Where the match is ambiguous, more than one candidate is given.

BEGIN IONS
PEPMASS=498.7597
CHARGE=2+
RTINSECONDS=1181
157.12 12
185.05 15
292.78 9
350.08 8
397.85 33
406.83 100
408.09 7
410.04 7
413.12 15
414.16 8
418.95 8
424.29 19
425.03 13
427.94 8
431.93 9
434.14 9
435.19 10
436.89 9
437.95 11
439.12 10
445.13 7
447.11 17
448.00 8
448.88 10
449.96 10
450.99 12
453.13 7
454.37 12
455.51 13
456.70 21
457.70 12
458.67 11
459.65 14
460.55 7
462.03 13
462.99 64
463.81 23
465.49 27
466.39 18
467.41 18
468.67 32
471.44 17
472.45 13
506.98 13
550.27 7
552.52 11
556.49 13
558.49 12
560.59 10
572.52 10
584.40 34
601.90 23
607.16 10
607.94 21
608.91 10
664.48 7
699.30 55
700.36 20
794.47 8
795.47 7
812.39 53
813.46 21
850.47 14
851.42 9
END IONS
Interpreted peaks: {"157.12": "a2", "185.05": "b2", "292.78": "y5++", "350.08": "y6++", "397.85": "y7-H2O++", "406.83": "y7++", "413.12": "b4", "447.11": "y4", "462.99": "y8++", "550.27": "b5", "584.40": "y5", "664.48": "b6", "699.30": "y6", "700.36": "y6 iso1", "794.47": "y7-H2O", "812.39": "y7", "813.46": "y7 iso1", "850.47": "b8", "851.42": "b8 iso1"}
Sequences that fit:
- ALIDHNGEK: 99%
PTMs: none; Elemental formula: C42H69N13O15; Share of listed intensity explained: 47%; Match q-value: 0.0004; Organism: Mesomycoplasma hyopneumoniae; Precursor neutral mass: 995.505 Da; Specificity: one end was not made by the enzyme

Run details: Organisms in this study: Mesomycoplasma hyopneumoniae 232 and Mycoplasma feriruminatoris. Experimental condition: strain: 232; material: cells; medium: Hayflick medium without glucose with 0.5% sodium pyruvate; time: 48 h growth. The sample was digested using trypsin. Instrument and fragmentation method: LTQ Orbitrap Velos, CID. Low-resolution MS/MS; allow 0.5 m/z on fragment masses.